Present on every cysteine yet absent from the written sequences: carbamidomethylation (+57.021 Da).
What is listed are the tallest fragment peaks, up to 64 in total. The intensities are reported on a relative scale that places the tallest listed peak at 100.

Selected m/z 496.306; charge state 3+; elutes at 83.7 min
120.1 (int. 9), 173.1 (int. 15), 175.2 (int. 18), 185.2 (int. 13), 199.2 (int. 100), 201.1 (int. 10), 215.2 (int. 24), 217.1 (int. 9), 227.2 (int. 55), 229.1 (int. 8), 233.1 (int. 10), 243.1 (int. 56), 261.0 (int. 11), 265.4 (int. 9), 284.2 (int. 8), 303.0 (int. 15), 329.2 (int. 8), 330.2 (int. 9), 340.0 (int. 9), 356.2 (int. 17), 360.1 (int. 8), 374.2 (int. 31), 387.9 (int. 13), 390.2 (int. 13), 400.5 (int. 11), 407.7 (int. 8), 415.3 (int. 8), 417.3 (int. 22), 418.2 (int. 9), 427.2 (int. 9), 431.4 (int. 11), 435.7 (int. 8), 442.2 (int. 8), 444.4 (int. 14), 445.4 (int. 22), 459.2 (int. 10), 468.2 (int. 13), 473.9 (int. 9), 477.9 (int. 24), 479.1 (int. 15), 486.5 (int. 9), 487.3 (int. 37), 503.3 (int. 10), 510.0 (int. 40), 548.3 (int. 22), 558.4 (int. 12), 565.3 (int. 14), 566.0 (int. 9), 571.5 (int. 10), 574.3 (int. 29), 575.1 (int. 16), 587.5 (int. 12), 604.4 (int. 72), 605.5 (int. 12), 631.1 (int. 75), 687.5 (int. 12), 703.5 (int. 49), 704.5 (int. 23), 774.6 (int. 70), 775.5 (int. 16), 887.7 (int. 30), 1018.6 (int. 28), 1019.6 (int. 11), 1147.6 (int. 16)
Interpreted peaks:
a2	199.2
y11(2+)	631.1
y5	604.4
y7	774.6
b2	227.2
y6	703.5
y9(2+)	510.0
y8	887.7
y10(2+)	574.3
y9	1018.6
y6 isotope	704.5
y1	175.2
y7 isotope	775.5
y10	1147.6
y8(2+)	444.4
y3	390.2
y7(2+)	387.9
y12(2+)	687.5
y5 isotope	605.5
y9 isotope	1019.6
y4	503.3
b8(2+)	442.2
Best candidate: ILIEMLAVTLSKR (almost certain)
PTMs: none
Monoisotopic mass: 1485.8953 Da
Explained intensity: 54%
Backbone bonds with an ion: 11 of 12
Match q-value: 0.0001
Source protein: Protein meaA (KEC54_01200, A0AAX3WFR7)
Position in protein: 285-297
Organism: Methylorubrum extorquens
Measured neutral mass: 1485.896 Da
Order not fixed by the main ion series: S11-K12

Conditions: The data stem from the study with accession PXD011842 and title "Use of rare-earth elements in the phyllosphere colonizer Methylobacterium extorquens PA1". In terms of species, the sample is from Methylorubrum extorquens PA1. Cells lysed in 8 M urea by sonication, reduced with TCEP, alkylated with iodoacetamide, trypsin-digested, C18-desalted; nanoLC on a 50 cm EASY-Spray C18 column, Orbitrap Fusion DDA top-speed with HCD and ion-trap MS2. Recorded for this sample: strain: PA1; material: bacterial cells; setting: in planta (Arabidopsis thaliana phyllosphere). Enzyme used for proteolysis: trypsin. Setup: Orbitrap Fusion, HCD. Low-resolution MS/MS; allow 0.5 m/z on fragment masses.